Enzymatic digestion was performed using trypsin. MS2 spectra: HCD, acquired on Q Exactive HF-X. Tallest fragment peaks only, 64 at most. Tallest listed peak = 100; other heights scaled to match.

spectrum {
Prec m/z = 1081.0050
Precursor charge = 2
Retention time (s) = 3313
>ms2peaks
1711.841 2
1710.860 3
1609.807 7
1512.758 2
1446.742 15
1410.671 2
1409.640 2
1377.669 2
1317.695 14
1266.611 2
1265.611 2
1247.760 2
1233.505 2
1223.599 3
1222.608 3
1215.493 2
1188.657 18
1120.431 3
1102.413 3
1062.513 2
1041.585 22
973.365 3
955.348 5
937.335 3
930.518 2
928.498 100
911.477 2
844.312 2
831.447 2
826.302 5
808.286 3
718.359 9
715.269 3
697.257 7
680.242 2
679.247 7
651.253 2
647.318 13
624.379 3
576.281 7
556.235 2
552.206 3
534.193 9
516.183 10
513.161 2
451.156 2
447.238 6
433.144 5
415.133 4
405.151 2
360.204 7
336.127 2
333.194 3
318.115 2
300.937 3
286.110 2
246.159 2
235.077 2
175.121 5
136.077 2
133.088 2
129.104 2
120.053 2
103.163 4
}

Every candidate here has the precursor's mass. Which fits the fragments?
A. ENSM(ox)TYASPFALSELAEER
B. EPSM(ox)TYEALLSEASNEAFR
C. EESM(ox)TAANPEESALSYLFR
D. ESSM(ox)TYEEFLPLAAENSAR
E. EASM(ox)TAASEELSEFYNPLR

Result: D, ESSM(ox)TYEEFLPLAAENSAR. Matched b and y ions by option: 2 for A, 1 for B, 1 for C, 22 for D and 1 for E.

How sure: very strong
Annotated peaks: 136.077 is Y immonium, 175.121 is y1, 235.077 is internal SM(ox), 246.159 is y2, 286.110 is b3-18, 318.115 is internal SM(ox)T-18, 333.194 is y3, 336.127 is internal SM(ox)T, 433.144 is b4-18, 447.238 is y4, 451.156 is b4, 534.193 is b5-18, 552.206 is b5, 576.281 is y5, 647.318 is y6, 697.257 is b6-18, 715.269 is b6, 718.359 is y7, 826.302 is b7-18, 831.447 is y8, 844.312 is b7, 911.477 is y9-17, 928.498 is y9, 955.348 is b8-18, 973.365 is b8, 1041.585 is y10, 1102.413 is b9-18, 1120.431 is b9, 1188.657 is y11, 1215.493 is b10-18, 1233.505 is b10, 1317.695 is y12, 1446.742 is y13, 1609.807 is y14, 1710.860 is y15